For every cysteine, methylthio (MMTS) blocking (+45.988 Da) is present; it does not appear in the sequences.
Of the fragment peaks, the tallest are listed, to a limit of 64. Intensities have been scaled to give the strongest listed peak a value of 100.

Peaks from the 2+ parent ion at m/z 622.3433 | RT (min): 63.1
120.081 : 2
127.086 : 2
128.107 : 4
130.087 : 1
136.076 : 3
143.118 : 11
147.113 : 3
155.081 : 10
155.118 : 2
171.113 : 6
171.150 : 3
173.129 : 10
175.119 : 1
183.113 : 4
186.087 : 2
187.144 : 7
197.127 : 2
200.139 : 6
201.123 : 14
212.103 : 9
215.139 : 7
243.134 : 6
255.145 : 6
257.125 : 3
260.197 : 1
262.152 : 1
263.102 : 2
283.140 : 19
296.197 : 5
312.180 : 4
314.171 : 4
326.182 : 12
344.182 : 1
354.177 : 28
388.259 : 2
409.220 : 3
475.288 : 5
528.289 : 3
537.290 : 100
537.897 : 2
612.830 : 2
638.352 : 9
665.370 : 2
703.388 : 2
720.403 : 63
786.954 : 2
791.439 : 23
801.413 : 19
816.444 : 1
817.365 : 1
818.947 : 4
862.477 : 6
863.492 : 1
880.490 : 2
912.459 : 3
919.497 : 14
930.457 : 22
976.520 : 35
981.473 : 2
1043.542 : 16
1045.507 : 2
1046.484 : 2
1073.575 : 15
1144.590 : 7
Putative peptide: AVPGGAAPTIFSR [confident, 99%]
PTMs: none; Molecular formula: C56H90N16O16; Calculated mass: 1242.6721 Da; Intensity explained: 65%; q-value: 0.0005; Precursor neutral mass: 1242.672 Da; Stretches of unproven order: A1-V2, P8-I10
Annotation: 537.290 y11^2, 720.403 y6, 976.520 y10, 354.177 PGGAA internal, 791.439 y7, 283.140 PGGA internal, 1073.575 y11, 919.497 y9, 143.118 a2, 155.081 PG internal, 212.103 PGG internal, 215.139 TI internal, 187.144 TI-CO internal, 171.113 b2, 862.477 y8, 409.220 y3, 528.289 y11-H2O^2, 257.125 GGAA internal, 127.086 PG-CO internal, 186.087 GGA internal, 197.127 VP internal, 120.081 F immonium, 262.152 y2, 175.119 y1
Likely co-fragmented peptide: VTIEYYSQLK, charge 2, m/z 622.33; its peaks: 147.113 y1, 201.123 b2, 260.197 y2, 475.288 y4, 638.352 y5, 801.413 y6, 930.457 y7, 1043.542 y8, 1144.590 y9

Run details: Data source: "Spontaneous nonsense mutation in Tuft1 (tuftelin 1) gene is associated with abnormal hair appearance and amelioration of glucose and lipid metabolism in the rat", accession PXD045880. The analysed material came from Rattus norvegicus. Experimental condition: strain: BXH6 recombinant inbred; material: liver; genotype: Tuft1 nonsense mutant. Enzyme used for proteolysis: trypsin. Fragmentation was carried out by HCD, with Orbitrap Exploris 480 as the instrument.